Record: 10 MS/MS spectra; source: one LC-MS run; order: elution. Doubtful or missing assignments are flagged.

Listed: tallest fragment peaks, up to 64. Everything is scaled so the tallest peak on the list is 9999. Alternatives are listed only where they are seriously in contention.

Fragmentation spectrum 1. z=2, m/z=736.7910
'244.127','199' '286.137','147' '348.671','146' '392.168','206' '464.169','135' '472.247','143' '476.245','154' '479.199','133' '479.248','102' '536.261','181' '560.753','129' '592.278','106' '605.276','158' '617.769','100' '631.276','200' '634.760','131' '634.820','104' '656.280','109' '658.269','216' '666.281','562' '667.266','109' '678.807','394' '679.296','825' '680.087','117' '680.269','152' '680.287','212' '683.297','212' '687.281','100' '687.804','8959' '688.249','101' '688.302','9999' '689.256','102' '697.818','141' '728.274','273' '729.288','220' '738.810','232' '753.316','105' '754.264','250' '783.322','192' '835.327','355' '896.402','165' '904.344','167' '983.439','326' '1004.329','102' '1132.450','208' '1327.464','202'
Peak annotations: 479.248 = y5, 536.261 = y6 +G, 783.322 = y8 +C[Carbamidomethyl]S, 392.168 = y8++, 896.402 = y9 +L, 983.439 = y10 +S, 560.753 = y11++ +H, 617.769 = y12++ +N, 605.276 = y7-H2O, 479.199 = b5-H3PO4, 592.278 = b6-H3PO4, 687.804 = p-H3PO4++, 728.274 = p-NH3++, 688.302 = p-H3PO4++ isotope
Possible peptides:
1. AS[Phospho]NHSLC[Carbamidomethyl]SGSSASK [very high, 99%]
Elemental formula: C53H90N19O26PS; Calculated mass: 1471.5763 Da; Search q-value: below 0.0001; Taxon: Homo sapiens

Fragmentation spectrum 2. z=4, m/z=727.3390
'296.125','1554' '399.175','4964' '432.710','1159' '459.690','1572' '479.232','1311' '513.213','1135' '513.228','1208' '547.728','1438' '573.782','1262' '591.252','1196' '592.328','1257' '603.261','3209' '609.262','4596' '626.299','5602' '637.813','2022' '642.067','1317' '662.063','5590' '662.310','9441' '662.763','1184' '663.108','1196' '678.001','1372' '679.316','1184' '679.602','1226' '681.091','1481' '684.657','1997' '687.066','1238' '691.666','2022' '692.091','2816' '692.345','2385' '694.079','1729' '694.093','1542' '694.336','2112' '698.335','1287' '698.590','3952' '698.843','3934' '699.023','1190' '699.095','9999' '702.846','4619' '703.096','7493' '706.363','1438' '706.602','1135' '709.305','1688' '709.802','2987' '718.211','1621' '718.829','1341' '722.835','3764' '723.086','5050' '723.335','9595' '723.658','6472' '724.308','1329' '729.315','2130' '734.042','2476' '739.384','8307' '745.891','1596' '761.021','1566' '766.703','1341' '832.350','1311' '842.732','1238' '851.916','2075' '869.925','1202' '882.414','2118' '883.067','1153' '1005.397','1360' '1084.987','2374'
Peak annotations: 609.262 = y5, 459.690 = y7++ +KT[Phospho], 1005.397 = y8 +S, 603.261 = y10++ +LS, 709.305 = y12++ +PD, 723.335 = y19+++, 761.021 = y20+++ +L, 882.414 = y23+++ +HNL, 662.063 = y23++++, 399.175 = b3 +FNH, 513.213 = b4 +N, 626.299 = b5 +L, 739.384 = b6 +L, 706.363 = b19+++, 766.703 = b20+++ +T[Phospho], 591.252 = y5-H2O, 296.125 = y5-H2O++, 702.846 = p-H3PO4++++, 722.835 = p-H2O++++, 723.086 = p-NH3++++, 479.232 = int. NHNL, 662.310 = y23++++ isotope, 703.096 = p-H3PO4++++ isotope
Possible peptides:
1. FNHNLLPSETAHKPDLSSKT[Phospho]PTS[Phospho]PK [moderate, 65%]
2. FNHNLLPSETAHKPDLSS[Phospho]KTPTS[Phospho]PK [very low, 10%]
3. FNHNLLPSETAHKPDLS[Phospho]SKTPTS[Phospho]PK [very low, 5%]
The peaks do not settle the modification site.
Taxon: Homo sapiens

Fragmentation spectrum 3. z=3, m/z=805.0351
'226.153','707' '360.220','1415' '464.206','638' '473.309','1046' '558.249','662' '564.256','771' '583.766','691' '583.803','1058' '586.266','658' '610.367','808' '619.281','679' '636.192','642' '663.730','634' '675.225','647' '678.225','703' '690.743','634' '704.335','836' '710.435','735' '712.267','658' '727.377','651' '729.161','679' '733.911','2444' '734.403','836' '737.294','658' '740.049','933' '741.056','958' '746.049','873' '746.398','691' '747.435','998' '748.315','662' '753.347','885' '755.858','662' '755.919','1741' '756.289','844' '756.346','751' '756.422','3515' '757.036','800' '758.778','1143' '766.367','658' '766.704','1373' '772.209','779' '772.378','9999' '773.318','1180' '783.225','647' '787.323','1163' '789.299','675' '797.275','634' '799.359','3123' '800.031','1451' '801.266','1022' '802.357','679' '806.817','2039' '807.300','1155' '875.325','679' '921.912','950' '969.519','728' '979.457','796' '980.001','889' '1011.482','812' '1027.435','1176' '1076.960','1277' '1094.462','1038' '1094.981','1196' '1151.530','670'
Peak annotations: 360.220 = y3 +VNK, 473.309 = y4 +L, 610.367 = y5 +H, 969.519 = y8 +EMV, 1094.462 = y19++, 226.153 = b2 +KP, 787.323 = b14++, 1027.435 = b18++, 1076.960 = b19++ +V, 583.803 = y10-H3PO4++, 766.367 = b8-NH3, 921.912 = b17-H3PO4++, 772.378 = p-H3PO4+++, 799.359 = p-NH3+++
Possible peptides:
1. KPSGLNGEAS[Phospho]KS[Phospho]QEMVHLVNK [moderate, 75%]
2. KPS[Phospho]GLNGEASKS[Phospho]QEMVHLVNK [very low, 10%]
The peaks do not settle the modification site.
Taxon: Homo sapiens

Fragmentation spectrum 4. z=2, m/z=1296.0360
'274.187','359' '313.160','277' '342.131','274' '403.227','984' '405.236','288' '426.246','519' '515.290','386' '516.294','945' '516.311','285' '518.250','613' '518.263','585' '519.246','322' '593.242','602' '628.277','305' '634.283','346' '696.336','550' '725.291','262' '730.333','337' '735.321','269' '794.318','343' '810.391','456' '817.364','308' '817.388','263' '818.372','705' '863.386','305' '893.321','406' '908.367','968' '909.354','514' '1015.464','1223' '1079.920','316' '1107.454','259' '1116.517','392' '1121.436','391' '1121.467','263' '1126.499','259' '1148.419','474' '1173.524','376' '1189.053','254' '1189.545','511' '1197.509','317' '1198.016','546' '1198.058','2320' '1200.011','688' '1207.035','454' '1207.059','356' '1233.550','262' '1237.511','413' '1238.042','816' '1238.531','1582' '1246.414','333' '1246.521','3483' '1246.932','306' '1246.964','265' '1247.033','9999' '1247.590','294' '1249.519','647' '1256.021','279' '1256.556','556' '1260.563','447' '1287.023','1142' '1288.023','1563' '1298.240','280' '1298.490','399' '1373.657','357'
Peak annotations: 274.187 = y2 +VR, 403.227 = y3 +E, 518.263 = y4 +D, 730.333 = y6 +PD, 817.364 = y7 +S, 1015.464 = y9 +PT, 1116.517 = y10 +T, 1173.524 = y11 +G, 1260.563 = y12 +S, 1373.657 = y13 +I, 313.160 = b3-H3PO4, 426.246 = b4-H3PO4, 593.242 = b5-H3PO4, 794.318 = b7-H3PO4, 908.367 = b8-H3PO4, 1247.033 = p-H3PO4++, 1287.023 = p-H2O++
Possible peptides:
1. S[Phospho]RSLS[Phospho]NSNPDISGTPTSPDDEVR [very low, 35%]
2. S[Phospho]RSLSNS[Phospho]NPDISGTPTSPDDEVR [very low, 35%]
3. SRS[Phospho]LSNS[Phospho]NPDISGTPTSPDDEVR [very low, 15%]
4. SRS[Phospho]LS[Phospho]NSNPDISGTPTSPDDEVR [very low, 10%]
The peaks do not settle the modification site.
Taxon: Homo sapiens

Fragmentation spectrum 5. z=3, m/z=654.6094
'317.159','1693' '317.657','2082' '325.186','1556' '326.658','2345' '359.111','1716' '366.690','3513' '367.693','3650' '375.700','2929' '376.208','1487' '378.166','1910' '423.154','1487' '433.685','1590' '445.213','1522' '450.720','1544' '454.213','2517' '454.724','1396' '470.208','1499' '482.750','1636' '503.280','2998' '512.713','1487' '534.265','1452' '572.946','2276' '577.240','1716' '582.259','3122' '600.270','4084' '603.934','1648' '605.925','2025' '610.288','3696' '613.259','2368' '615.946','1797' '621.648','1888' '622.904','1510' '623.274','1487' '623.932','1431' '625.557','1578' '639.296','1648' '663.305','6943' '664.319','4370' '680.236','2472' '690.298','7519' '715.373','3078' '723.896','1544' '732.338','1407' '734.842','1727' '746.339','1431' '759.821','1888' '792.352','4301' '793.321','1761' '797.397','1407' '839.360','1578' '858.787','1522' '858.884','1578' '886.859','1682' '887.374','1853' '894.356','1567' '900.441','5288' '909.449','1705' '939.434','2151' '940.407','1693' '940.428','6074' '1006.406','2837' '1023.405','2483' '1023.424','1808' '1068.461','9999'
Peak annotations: 503.280 = y4, 663.305 = y5 +C[Carbamidomethyl], 792.352 = y6 +E, 939.434 = y7 +F, 470.208 = y7++, 1068.461 = y8 +E, 759.821 = y12++, 894.356 = b8, 1023.405 = b9 +E, 600.270 = b6-H3PO4, 680.236 = b6-H2O, 1006.406 = b9-NH3, 577.240 = b10-NH3++
Possible peptides:
1. EASRSS[Phospho]PVEFEC[Carbamidomethyl]INEK [low, 60%]
2. EAS[Phospho]RSSPVEFEC[Carbamidomethyl]INEK [very low, 15%]
3. EASRS[Phospho]SPVEFEC[Carbamidomethyl]INEK [very low, 15%]
The peaks do not settle the modification site.
Taxon: Homo sapiens

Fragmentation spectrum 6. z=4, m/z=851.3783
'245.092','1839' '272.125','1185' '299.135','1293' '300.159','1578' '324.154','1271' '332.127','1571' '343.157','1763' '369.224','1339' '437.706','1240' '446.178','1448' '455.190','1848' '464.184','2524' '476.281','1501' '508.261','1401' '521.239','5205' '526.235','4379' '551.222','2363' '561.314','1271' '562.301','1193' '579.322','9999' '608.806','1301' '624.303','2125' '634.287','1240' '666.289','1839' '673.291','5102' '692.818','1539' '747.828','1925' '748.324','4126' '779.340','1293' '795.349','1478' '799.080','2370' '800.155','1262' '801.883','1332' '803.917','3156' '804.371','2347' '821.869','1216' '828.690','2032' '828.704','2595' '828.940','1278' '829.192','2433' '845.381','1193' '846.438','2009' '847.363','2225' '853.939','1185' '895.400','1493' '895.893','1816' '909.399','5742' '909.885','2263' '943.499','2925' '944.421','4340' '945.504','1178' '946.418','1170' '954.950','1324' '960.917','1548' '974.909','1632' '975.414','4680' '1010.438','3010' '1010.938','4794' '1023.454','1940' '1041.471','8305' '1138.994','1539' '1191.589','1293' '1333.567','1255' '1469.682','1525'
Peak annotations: 579.322 = y5, 847.363 = y7 +ST[Phospho], 944.421 = y8 +P, 1041.471 = y9 +P, 521.239 = y9++, 464.184 = b3 +YYH, 551.222 = b4 +S, 666.289 = b11++, 747.828 = b12++ +Y, 909.399 = b15++ +PPE, 974.909 = b16++ +M, 1010.438 = b17++ +A, 561.314 = y5-H2O, 562.301 = y5-NH3, 846.438 = y8-H3PO4, 943.499 = y9-H3PO4, 1023.454 = y9-H2O, 446.178 = b3-H2O, 946.418 = b8-H2O, 299.135 = a2, 272.125 = int. PSS, 324.154 = int. PPE, 332.127 = int. EMA, 343.157 = int. APSS, 1010.938 = b17++ isotope
Possible peptides:
1. YYHSPTNTVHMYPPEMAPSSAPPST[Phospho]PPTHK [moderate, 65%]
2. YYHSPTNTVHMYPPEMAPSSAPPS[Phospho]TPPTHK [very low, 25%]
The peaks do not settle the modification site.
Taxon: Homo sapiens

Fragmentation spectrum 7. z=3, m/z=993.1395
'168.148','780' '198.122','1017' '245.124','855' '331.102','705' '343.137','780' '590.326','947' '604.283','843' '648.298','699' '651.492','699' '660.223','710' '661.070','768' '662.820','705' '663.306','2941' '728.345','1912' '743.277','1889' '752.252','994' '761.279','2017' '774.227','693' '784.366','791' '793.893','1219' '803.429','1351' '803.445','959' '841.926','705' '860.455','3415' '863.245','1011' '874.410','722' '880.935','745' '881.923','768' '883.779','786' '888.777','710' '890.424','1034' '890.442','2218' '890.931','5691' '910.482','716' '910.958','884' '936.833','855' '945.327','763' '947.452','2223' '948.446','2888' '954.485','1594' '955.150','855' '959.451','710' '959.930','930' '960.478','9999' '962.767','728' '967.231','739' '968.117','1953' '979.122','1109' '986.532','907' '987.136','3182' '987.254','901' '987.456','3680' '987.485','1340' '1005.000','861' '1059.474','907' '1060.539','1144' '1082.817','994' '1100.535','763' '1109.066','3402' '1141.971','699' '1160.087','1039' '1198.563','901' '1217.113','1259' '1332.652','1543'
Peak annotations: 590.326 = y6, 803.445 = y9 +AAA, 860.455 = y10 +G, 1060.539 = y12 +AE, 728.345 = y15++ +EHE, 890.442 = y18++ +PVQ, 947.452 = y19++ +N, 1109.066 = y22++ +PLL, 761.279 = b6, 1198.563 = b10, 648.298 = b11++ +P, 959.451 = b16++, 1059.474 = b18++ +AE, 881.923 = y18-NH3++, 1100.535 = y22-NH3++, 1332.652 = y26-H3PO4++, 198.122 = b2-H2O, 663.306 = b6-H3PO4, 743.277 = b6-H2O, 986.532 = b9-H3PO4, 960.478 = p-H3PO4+++, 987.136 = p-H2O+++, 987.456 = p-NH3+++
Possible peptides:
1. SKS[Phospho]YNTPLLNPVQEHEAEGAAAGGTSIR [low, 60%]
2. S[Phospho]KSYNTPLLNPVQEHEAEGAAAGGTSIR [very low, 20%]
3. SKSYNT[Phospho]PLLNPVQEHEAEGAAAGGTSIR [very low, 10%]
The peaks do not settle the modification site.
Taxon: Homo sapiens

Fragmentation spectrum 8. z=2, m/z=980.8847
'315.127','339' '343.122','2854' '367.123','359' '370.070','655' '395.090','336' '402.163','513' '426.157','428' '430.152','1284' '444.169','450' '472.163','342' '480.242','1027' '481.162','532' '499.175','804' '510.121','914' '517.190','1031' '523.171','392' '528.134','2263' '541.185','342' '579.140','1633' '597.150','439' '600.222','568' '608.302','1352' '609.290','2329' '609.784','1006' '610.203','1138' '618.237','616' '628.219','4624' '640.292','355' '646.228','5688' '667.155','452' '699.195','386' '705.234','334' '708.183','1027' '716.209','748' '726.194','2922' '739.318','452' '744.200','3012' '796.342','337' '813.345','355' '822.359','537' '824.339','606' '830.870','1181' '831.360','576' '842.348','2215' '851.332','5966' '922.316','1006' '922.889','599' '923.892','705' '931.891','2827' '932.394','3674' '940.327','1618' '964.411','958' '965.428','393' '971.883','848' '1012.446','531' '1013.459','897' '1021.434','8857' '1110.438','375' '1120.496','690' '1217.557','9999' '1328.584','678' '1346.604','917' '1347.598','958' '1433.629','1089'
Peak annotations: 480.242 = y4, 608.302 = y5 +Q, 851.332 = y6 +Y[Phospho], 964.411 = y7 +I, 1021.434 = y8 +G, 1120.496 = y9 +V, 1217.557 = y10 +P, 609.290 = y10++, 1346.604 = y11 +E, 1433.629 = y12 +S, 796.342 = y14++ +AS, 370.070 = b3 +SDS[Phospho], 528.134 = b5 +AS, 744.200 = b7 +SE, 940.327 = b9 +PV, 1110.438 = b11 +GI, 1328.584 = y11-H2O, 830.870 = y15-H3PO4++, 343.122 = b4-H3PO4, 430.152 = b5-H3PO4, 510.121 = b5-H2O, 517.190 = b6-H3PO4, 597.150 = b6-H2O, 646.228 = b7-H3PO4, 726.194 = b7-H2O, 842.348 = b9-H3PO4, 922.316 = b9-H2O, 1012.446 = b11-H3PO4, 716.209 = a7, 931.891 = p-H3PO4++, 971.883 = p-H2O++, 932.394 = p-H3PO4++ isotope, 1347.598 = y11 isotope
Possible peptides:
1. SDS[Phospho]ASSEPVGIY[Phospho]QGFEK [moderate, 75%]
2. S[Phospho]DSASSEPVGIY[Phospho]QGFEK [very low, 20%]
3. SDSAS[Phospho]SEPVGIY[Phospho]QGFEK [very low, 5%]
The peaks do not settle the modification site.
Taxon: Homo sapiens

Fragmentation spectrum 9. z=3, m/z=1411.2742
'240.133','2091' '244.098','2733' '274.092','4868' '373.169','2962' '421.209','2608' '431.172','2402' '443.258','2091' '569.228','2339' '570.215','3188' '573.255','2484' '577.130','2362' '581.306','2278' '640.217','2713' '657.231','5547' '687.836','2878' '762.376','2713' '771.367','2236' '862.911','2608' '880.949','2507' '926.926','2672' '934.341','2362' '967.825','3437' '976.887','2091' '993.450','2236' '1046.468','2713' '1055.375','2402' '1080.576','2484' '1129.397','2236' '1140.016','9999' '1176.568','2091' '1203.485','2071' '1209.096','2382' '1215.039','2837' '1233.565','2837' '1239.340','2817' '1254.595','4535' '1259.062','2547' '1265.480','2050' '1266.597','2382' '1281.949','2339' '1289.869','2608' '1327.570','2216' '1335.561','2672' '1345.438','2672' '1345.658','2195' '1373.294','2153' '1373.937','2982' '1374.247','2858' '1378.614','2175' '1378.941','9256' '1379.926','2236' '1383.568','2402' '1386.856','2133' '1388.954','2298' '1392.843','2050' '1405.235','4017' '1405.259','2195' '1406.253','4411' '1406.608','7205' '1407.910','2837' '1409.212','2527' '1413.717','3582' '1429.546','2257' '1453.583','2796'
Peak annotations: 1046.468 = y9, 687.836 = y12++ +SIK, 926.926 = y16++, 1140.016 = y20++, 373.169 = b3 +EKD, 573.255 = b5 +AE, 1429.546 = b25++, 240.133 = b2-H2O, 1378.614 = p-H3PO4+++, 1405.259 = p-H2O+++, 1378.941 = p-H3PO4+++ isotope
Possible peptides:
1. EKDAES[Phospho]VEC[Carbamidomethyl]PDADSLNIPDVDEEGYSIKPETNQNDTK [low, 55%]

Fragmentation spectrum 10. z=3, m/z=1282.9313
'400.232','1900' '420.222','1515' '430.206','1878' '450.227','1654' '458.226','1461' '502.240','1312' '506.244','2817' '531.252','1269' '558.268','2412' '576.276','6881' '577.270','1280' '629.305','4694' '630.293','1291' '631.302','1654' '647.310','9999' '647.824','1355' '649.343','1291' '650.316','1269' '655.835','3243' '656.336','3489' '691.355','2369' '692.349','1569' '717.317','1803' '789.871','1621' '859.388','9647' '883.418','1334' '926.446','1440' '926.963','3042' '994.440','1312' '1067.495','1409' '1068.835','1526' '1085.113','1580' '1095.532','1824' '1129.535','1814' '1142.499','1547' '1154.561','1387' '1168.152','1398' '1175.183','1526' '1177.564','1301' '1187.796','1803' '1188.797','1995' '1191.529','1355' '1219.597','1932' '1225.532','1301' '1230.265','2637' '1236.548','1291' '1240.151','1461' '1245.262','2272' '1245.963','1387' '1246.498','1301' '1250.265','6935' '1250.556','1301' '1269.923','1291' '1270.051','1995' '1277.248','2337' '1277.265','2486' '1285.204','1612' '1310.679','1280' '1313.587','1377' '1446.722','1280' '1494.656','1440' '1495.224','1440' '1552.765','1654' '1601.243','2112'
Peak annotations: 400.232 = y4, 1310.679 = y14, 655.835 = y14++, 691.355 = y15++ +A, 926.446 = y19++, 576.276 = b6, 647.310 = b7 +A, 859.388 = b9 +PD, 430.206 = b5-H2O, 558.268 = b6-H2O, 629.305 = b7-H2O, 630.293 = b7-NH3, 1313.587 = b14-NH3, 1250.265 = p-H3PO4+++, 1277.248 = p-NH3+++, 656.336 = y14++ isotope
Possible peptides:
1. AAFGTQAPDPGSTES[Phospho]LQEKPMEIAPSAGFGGSLHPGAR [very low, 25%]
2. AAFGTQAPDPGS[Phospho]TESLQEKPMEIAPSAGFGGSLHPGAR [very low, 20%]
3. AAFGTQAPDPGST[Phospho]ESLQEKPMEIAPSAGFGGSLHPGAR [very low, 10%]
The peaks do not settle the modification site.

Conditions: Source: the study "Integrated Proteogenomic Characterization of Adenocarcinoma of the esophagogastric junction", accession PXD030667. Species sampled: Homo sapiens. Enzyme used for proteolysis: trypsin. MS instrument: autoflex.